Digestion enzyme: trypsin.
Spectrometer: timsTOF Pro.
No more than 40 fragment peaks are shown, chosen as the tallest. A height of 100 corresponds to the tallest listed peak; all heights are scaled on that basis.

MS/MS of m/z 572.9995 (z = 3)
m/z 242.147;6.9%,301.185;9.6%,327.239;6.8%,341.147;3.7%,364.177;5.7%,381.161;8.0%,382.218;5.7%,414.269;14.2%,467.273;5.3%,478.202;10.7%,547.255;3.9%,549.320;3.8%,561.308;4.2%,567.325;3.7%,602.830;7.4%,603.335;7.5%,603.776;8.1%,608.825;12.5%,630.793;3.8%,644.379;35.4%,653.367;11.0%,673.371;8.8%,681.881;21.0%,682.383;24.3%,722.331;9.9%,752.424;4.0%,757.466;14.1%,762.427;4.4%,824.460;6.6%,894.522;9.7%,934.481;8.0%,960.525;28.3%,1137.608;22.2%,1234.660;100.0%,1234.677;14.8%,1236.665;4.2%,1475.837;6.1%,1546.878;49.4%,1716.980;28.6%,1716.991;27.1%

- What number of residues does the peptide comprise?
  Residues: 17.

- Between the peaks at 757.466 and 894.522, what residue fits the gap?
  The gap amounts to 137.056; the matching residue is histidine (H) at residue mass 137.059.

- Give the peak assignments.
  301.185 = y3, 414.269 = y4, 644.379 = y6, 757.466 = y7, 894.522 = y8, 1137.608 = y11, 1234.660 = y12, 681.881 = y13^2+, 1475.837 = y14, 1546.878 = y15, 549.320 = y16^3+, 242.147 = b3, 960.525 = b10, 602.830 = b12^2+, 608.825 = y12-18^2+, 673.371 = y13-17^2+, 567.325 = prec-17^3+, 1716.980 = prec, 341.147 = internal PGAD, 478.202 = internal PGADH, 603.335 = b12^2+ iso1, 682.383 = y13^2+ iso1

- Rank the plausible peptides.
  - AVALKPGADHIMVIGPK [0.99]